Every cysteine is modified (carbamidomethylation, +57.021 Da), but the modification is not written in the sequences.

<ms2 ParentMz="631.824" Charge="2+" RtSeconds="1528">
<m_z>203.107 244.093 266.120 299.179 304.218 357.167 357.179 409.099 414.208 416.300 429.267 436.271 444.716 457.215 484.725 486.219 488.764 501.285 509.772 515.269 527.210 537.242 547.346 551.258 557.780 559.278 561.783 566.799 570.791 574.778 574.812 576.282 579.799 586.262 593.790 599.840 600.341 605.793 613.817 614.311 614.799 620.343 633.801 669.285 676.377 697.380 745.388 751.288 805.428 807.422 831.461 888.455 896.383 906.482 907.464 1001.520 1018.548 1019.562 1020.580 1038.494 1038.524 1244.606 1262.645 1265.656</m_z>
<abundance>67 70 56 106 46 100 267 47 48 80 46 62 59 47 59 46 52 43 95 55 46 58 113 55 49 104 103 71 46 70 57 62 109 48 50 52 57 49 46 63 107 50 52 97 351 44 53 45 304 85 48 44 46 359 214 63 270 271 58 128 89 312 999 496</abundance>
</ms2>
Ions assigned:
416.300 y3
547.346 y4
676.377 y5
805.428 y6
906.482 y7
1019.562 y8
574.812 y9++
244.093 b2
357.179 b3
888.455 y7-H2O
501.285 y8-H2O++
1262.645 precursor
Call: NELTEEMLKR
Est. probability: 0.99
Intensity explained: 40%
From protein: Peptidyl-prolyl cis-trans isomerase, hypothetical (BruAb1_0703, Q57E56)
Residues: 72-81
Protein's organism: Brucella abortus
Precursor neutral mass: 1261.633 Da

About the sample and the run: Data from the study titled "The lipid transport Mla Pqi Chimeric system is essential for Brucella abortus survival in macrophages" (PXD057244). This one is from Brucella abortus. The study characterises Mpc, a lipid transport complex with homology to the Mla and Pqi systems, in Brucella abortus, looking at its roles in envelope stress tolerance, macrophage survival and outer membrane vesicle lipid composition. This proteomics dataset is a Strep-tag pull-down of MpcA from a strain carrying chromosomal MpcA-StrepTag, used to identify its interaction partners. Experimental condition: material: cell lysate; extract: Strep-tag affinity pull-down of MpcA (MagStrep XT beads). Peptides were generated by digestion with trypsin. MS instrument: timsTOF Pro.